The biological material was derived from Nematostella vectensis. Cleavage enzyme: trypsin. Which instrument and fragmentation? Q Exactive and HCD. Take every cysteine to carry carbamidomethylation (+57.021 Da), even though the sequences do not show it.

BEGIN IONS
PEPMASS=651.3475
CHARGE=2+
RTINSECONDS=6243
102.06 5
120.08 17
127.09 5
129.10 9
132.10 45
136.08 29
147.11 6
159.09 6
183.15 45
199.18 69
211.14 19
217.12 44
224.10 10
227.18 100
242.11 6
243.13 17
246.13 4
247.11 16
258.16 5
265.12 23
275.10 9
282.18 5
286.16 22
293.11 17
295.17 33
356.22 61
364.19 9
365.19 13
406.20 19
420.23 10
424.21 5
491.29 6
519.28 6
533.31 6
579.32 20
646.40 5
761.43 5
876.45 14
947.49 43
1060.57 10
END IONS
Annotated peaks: y1 +K 147.11; y3 +CI 420.23; y4 +L 533.31; y5 +L 646.40; y6 +D 761.43; y7 +D 876.45; y8 +A 947.49; y9 +I 1060.57; y10^2+ +P 579.32; b3 +GSP 242.11; y1-H2O 129.10; b3-H2O 224.10
Candidates, best first:
1) GSPIADDLLCIK (0.99)
Chemical formula: C56H96N14O19S; Precursor mass error: +8.3 ppm; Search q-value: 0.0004; Source protein: Mitogen-activated protein kinase (NEMVEDRAFT_v1g116697, A7SFQ0); Taxon: Nematostella vectensis; Specificity: one end was not made by the enzyme